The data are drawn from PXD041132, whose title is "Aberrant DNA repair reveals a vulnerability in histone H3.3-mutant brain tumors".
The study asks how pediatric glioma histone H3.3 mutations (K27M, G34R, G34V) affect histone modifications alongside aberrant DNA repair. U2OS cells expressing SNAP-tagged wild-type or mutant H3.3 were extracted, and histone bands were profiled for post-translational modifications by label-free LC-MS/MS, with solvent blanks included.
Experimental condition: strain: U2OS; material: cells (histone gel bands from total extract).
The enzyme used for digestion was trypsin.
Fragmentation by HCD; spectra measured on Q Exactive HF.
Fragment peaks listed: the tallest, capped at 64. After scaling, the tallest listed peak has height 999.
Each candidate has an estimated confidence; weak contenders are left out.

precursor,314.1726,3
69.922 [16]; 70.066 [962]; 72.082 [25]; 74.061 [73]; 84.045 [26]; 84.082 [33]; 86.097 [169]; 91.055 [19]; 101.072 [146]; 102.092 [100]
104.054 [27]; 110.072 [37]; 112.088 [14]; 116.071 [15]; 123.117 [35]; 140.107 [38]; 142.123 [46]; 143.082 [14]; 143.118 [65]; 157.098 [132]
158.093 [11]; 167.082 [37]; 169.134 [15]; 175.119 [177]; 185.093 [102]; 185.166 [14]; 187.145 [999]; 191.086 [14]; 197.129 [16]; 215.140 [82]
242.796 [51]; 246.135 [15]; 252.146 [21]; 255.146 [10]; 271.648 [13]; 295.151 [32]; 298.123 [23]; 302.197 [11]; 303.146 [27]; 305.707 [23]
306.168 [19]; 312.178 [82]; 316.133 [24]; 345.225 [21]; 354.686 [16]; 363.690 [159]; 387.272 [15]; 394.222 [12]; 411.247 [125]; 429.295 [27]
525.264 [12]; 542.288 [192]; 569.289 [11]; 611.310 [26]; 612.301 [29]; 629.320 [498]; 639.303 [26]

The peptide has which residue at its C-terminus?
R = arginine.

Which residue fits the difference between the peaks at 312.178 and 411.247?
Between the peaks lies a gap of 99.069, matching valine (V), for which the residue mass is 99.068.

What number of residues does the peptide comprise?
A total of 8 residues.

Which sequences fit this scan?
TLPSMVHR (99%)

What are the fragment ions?
70.07 Imm-P, 72.08 Imm-V, 74.06 a1, 86.10 Imm-L/I, 104.05 Imm-M, 110.07 Imm-H, 112.09 Imm-R-NH3, 157.10 internal PS-CO, 158.09 y1-NH3, 167.08 internal PS-H2O, 175.12 y1, 185.09 internal PS, 187.15 a2, 197.13 b2-H2O, 215.14 b2, 242.80 y6+++, 271.65 y4++, 295.15 y2-NH3, 298.12 internal PSM-H2O, 312.18 y2, 316.13 internal PSM, 354.69 y6-H2O++, 363.69 y6++, 394.22 y3-NH3, 411.25 y3, 525.26 y4-NH3, 542.29 y4